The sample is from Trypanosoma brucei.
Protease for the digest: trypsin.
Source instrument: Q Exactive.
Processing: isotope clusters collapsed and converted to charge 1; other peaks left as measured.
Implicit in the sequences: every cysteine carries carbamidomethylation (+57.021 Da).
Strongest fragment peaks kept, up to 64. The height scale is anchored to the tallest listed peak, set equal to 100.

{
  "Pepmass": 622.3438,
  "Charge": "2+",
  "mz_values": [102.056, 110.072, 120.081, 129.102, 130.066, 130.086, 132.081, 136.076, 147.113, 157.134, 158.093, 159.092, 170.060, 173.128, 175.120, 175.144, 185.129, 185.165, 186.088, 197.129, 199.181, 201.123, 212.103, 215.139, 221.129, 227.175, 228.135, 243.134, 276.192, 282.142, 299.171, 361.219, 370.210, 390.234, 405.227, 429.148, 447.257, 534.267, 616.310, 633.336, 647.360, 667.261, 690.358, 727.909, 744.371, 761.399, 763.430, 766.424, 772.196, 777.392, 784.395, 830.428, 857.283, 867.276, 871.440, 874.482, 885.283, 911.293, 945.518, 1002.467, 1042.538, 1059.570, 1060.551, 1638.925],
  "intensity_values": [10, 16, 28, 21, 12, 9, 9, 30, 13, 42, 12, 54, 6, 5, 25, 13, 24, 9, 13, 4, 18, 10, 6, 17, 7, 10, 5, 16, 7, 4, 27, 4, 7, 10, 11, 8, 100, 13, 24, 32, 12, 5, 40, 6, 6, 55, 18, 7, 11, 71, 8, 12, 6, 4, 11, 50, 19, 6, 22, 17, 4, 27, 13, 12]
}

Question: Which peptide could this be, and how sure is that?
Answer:
1. ALNALNLEMVR: secure

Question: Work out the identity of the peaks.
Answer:
m/z 102.056: immonium E
m/z 157.134: a2
m/z 158.093: y1-NH3
m/z 175.120: y1
m/z 185.129: b2
m/z 282.142: b3-NH3
m/z 299.171: b3
m/z 370.210: b4
m/z 405.227: y3
m/z 534.267: y4
m/z 647.360: y5
m/z 744.371: y6-NH3
m/z 761.399: y6
m/z 874.482: y7
m/z 945.518: y8
m/z 1042.538: y9-NH3
m/z 1059.570: y9

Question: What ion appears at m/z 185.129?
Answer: The ion b2 gives the peak at m/z 185.129; it corresponds to the first 2 residues (AL), charge 1+.

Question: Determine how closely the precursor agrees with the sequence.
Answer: The m/z calculates to 622.3450, so the error is -1.9 ppm.